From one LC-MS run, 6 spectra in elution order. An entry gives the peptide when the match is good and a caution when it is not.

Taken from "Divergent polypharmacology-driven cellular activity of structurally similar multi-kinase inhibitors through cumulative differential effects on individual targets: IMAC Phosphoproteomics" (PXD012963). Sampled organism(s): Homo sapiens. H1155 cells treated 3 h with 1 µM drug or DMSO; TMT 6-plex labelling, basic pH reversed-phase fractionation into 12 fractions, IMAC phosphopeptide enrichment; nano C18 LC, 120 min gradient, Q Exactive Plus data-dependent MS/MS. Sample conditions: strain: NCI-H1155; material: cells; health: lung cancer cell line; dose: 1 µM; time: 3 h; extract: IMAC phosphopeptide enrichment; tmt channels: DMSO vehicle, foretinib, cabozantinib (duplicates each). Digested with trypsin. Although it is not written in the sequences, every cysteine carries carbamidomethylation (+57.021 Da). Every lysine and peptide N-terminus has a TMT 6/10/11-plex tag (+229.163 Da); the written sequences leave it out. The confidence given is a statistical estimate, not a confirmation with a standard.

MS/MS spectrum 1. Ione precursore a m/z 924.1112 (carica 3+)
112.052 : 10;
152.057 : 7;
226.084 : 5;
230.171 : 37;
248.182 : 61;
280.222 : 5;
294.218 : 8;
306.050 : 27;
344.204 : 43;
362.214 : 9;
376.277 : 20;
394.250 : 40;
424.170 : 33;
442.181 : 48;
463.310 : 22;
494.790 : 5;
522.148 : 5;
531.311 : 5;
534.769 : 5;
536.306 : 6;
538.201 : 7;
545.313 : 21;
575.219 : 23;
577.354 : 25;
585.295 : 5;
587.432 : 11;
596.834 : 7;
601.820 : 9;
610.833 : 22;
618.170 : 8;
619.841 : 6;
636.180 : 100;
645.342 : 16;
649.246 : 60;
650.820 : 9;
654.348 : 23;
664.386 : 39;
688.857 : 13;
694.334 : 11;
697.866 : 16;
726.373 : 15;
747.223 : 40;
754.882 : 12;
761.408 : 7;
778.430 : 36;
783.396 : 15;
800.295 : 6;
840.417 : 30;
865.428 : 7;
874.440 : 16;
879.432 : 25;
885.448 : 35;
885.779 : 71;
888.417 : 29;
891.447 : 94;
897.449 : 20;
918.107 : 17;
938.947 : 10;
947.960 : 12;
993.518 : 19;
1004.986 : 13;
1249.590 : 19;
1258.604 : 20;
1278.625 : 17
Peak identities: 376.277 is y1+ +K, 463.310 is y2+ +S, 577.354 is y3+ +N, 664.386 is y4+ +S, 778.430 is y5+ +N, 993.518 is y7+ +TN, 1278.625 is y11+, 587.432 is b1+ +K, 294.218 is b1++, 761.408 is y5-NH3+, 394.250 is b3-H3PO4++, 494.790 is b6-H3PO4++, 534.769 is b6-H2O++, 545.313 is b7-H3PO4++, 585.295 is b7-H2O++, 610.833 is b8-H3PO4++, 650.820 is b8-H2O++, 654.348 is b9-H3PO4++, 694.334 is b9-H2O++, 697.866 is b10-H3PO4++, 726.373 is b11-H3PO4++, 754.882 is b12-H3PO4++, 783.396 is b13-H3PO4++, 840.417 is b14-H3PO4++, 947.960 is b16-H3PO4++, 1004.986 is b17-H3PO4++, 891.447 is prec-H3PO4+++, 918.107 is prec-H2O+++, 230.171 is whole tag
Match: KMS[Phospho]GGSTMSSGGGNTNNSNSK 80% / KMSGGS[Phospho]TMSSGGGNTNNSNSK 15%

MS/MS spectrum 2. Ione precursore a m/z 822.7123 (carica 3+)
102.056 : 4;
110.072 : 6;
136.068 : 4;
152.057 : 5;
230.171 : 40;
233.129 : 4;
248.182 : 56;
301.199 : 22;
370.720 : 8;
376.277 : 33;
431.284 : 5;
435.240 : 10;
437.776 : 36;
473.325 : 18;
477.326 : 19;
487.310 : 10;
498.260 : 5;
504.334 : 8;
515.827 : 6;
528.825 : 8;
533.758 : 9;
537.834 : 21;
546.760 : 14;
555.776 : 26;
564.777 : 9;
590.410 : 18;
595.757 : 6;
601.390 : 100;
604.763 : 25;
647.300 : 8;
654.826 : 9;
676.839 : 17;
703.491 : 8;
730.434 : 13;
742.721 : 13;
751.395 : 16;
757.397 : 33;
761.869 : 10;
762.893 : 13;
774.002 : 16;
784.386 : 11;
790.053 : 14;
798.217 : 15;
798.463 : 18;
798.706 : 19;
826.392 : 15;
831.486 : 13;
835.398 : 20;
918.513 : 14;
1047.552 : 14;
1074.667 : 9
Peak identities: 376.277 is y1+ +K, 504.334 is y2+ +Q, 601.390 is y3+ +P, 301.199 is y3++, 730.434 is y4+ +E, 831.486 is y5+ +T, 918.513 is y6+ +S, 1047.552 is y7+ +E, 487.310 is y2-NH3+, 370.720 is b5-H3PO4++, 435.240 is b6-H3PO4++, 604.763 is b9-H3PO4++, 790.053 is prec-H3PO4+++, 102.056 is E immonium, 230.171 is whole tag
Match: SRPTS[Phospho]EGS[Phospho]DIESTEPQK 50% / S[Phospho]RPTSEGS[Phospho]DIESTEPQK 35% / SRPT[Phospho]SEGS[Phospho]DIESTEPQK 15%

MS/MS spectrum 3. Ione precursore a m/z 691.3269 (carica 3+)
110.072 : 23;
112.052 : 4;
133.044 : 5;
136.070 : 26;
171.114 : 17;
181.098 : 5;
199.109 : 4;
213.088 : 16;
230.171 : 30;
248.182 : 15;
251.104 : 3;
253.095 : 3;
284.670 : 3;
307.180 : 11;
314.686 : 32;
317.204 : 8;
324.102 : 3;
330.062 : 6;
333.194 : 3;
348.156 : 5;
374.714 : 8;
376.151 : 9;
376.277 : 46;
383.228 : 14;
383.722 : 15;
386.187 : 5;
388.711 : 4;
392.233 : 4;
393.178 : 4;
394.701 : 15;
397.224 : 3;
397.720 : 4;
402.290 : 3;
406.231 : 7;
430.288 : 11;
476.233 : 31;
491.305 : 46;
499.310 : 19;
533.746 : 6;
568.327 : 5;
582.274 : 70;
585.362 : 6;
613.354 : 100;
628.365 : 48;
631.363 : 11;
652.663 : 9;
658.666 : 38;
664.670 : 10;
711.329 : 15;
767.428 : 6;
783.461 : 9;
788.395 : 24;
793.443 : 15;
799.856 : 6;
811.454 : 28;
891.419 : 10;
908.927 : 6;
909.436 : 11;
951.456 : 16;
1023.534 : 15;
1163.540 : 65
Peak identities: 376.277 is y1+ +K, 491.305 is y2+ +D, 628.365 is y3+ +H, 314.686 is y3++, 788.395 is y4+ +C, 394.701 is y4++, 951.456 is y5+ +Y, 476.233 is y5++, 533.746 is y6++ +D, 1163.540 is y7+ +P, 582.274 is y7++, 317.204 is b1+ +S, 430.288 is b2+ +L, 711.329 is b4+ +S[Phospho]N, 909.436 is b6+ +PT, 386.187 is y4-NH3++, 499.310 is b3-H3PO4+, 613.354 is b4-H3PO4+, 811.454 is b6-H3PO4+, 891.419 is b6-H2O+, 1023.534 is b8-H3PO4+, 799.856 is b12-H3PO4++, 402.290 is a2+, 658.666 is prec-H3PO4+++, 171.114 is internal-PT-CO, 181.098 is internal-PT-H2O, 199.109 is internal-PT, 213.088 is internal-PD, 253.095 is internal-HD, 324.102 is internal-YC, 376.151 is internal-PDY, 110.072 is H immonium, 133.044 is C(cam) immonium, 230.171 is whole tag
Match: SLS[Phospho]NPTPDYCHDK 98%

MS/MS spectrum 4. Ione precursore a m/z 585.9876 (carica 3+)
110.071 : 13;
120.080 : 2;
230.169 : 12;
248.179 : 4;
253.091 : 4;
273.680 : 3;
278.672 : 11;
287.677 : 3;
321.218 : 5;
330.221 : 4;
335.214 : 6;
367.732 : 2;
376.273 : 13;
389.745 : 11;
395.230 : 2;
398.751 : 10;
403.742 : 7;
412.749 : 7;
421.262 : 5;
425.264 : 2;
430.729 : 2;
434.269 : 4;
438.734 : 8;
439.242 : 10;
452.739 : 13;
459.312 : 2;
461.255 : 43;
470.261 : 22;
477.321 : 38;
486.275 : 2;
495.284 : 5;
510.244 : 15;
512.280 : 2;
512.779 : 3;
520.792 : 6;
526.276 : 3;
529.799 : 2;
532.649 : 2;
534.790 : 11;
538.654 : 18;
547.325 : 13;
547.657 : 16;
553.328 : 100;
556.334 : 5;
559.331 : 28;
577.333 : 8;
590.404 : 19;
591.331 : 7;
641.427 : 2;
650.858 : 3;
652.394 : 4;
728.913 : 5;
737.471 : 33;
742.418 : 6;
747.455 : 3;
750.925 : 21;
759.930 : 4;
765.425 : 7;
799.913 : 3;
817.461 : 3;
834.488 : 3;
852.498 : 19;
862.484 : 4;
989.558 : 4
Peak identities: 376.273 is y1+ +K, 477.321 is y2+ +T, 590.404 is y3+ +L, 737.471 is y4+ +F, 852.498 is y5+ +D, 989.558 is y6+ +H, 495.284 is y6++, 510.244 is b6++, 459.312 is y2-H2O+, 834.488 is y5-H2O+, 486.275 is y6-H2O++, 556.334 is b3-H3PO4+, 278.672 is b3-H3PO4++, 335.214 is b4-H3PO4++, 403.742 is b5-H3PO4++, 461.255 is b6-H3PO4++, 534.790 is b7-H3PO4++, 591.331 is b8-H3PO4++, 553.328 is prec-H3PO4+++, 253.091 is internal-HD, 110.071 is H immonium, 120.080 is F immonium, 230.169 is whole tag
Match: RTS[Phospho]IHDFLTK 60% / RT[Phospho]SIHDFLTK 35%

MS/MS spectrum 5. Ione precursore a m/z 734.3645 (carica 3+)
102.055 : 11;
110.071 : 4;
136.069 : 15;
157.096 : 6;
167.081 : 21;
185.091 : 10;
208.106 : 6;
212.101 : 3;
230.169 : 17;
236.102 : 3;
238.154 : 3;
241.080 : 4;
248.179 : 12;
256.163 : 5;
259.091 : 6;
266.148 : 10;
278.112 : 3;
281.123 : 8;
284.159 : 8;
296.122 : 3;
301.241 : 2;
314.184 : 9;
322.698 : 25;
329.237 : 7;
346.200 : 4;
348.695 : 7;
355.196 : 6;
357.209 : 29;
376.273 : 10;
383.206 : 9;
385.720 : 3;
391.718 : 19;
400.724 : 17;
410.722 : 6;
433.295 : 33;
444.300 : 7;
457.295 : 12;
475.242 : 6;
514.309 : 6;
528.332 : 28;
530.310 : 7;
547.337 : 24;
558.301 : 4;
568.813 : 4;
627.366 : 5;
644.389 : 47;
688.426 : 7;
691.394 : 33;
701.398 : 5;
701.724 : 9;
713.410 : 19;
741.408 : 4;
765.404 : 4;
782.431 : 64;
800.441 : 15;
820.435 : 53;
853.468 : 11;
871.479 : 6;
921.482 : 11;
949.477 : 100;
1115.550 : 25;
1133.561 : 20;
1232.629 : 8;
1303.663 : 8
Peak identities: 376.273 is y1+ +K, 433.295 is y2+ +G, 547.337 is y3+ +N, 644.389 is y4+ +P, 322.698 is y4++, 329.237 is b1+ +V, 457.295 is b2+ +Q, 528.332 is b3+ +A, 691.394 is b4+ +Y, 820.435 is b5+ +E, 949.477 is b6+ +E, 1133.561 is b8+ +PS, 1232.629 is b9+ +V, 1303.663 is b10+ +A, 530.310 is y3-NH3+, 627.366 is y4-NH3+, 314.184 is y4-NH3++, 713.410 is y5-H3PO4+, 357.209 is y5-H3PO4++, 800.441 is y6-H3PO4+, 400.724 is y6-H3PO4++, 871.479 is y7-H3PO4+, 1115.550 is b8-H2O+, 301.241 is a1+, 921.482 is a6+, 157.096 is internal-PS-CO, 167.081 is internal-PS-H2O, 185.091 is internal-PS, 212.101 is internal-PN, 241.080 is internal-EE-H2O, 259.091 is internal-EE, 266.148 is internal-PSV-H2O, 284.159 is internal-PSV, 355.196 is internal-PSVA, 102.055 is E immonium, 230.169 is whole tag
Match: VQAYEEPSVASS[Phospho]PNGK 98%

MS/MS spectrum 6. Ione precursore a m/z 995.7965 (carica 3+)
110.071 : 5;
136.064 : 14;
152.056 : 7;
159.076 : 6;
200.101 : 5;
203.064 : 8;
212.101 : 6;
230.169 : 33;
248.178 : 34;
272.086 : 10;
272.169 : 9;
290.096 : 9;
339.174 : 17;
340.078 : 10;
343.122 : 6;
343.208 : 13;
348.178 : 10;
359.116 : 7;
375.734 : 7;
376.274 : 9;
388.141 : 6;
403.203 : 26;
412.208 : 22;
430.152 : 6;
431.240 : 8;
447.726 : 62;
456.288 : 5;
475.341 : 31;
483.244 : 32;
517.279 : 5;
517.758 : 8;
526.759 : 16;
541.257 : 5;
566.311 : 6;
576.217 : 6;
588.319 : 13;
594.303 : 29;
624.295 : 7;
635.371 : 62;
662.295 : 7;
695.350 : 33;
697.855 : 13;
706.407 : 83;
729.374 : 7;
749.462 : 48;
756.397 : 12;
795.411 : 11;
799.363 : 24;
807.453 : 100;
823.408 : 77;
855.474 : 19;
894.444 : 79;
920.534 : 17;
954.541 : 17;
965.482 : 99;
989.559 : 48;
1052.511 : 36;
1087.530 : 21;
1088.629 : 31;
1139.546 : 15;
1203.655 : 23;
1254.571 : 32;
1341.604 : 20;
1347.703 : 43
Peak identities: 475.341 is y2+ +KV, 635.371 is y3+ +C, 706.407 is y4+ +A, 807.453 is y5+ +T, 920.534 is y6+ +L, 1087.530 is y7+ +S[Phospho], 431.240 is b3+ +GGS, 594.303 is b4+ +Y, 695.350 is b5+ +T, 823.408 is b6+ +Q, 894.444 is b7+ +A, 965.482 is b8+ +A, 1052.511 is b9+ +S, 1139.546 is b10+ +S, 1254.571 is b11+ +D, 1341.604 is b12+ +S, 989.559 is y7-H3PO4+, 1088.629 is y8-H3PO4+, 1203.655 is y9-H3PO4+, 1347.703 is y11-H3PO4+, 566.311 is a4+, 795.411 is a6+, 159.076 is internal-AS, 200.101 is internal-QA, 203.064 is internal-SD, 272.086 is internal-SSD-H2O, 290.096 is internal-SSD, 388.141 is internal-QGSD, 230.169 is whole tag
Match: GGSYTQAASSDSAQGSDVS[Phospho]LTACKV 99%